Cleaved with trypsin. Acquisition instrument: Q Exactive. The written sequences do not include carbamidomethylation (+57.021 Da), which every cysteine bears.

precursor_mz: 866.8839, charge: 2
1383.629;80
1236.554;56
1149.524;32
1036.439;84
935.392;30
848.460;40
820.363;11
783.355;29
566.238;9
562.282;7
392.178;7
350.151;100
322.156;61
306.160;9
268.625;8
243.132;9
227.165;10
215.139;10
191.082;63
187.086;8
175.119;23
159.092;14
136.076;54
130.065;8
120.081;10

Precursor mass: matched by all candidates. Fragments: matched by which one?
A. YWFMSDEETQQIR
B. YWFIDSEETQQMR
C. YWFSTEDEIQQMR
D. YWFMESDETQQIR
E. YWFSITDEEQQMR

Result: E, YWFSITDEEQQMR. Totals of matched b and y ions: 4 for A, 6 for B, 7 for C, 4 for D and 10 for E.

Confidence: very high, 99%
Fragment assignments: 175.119 [y1], 306.160 [y2], 562.282 [y4], 820.363 [y6], 935.392 [y7], 1036.439 [y8], 1149.524 [y9], 1236.554 [y10], 1383.629 [y11], 350.151 [b2], 566.238 [b4-H2O], 322.156 [a2], 215.139 [int IT], 120.081 [F immonium], 136.076 [Y immonium], 159.092 [W immonium]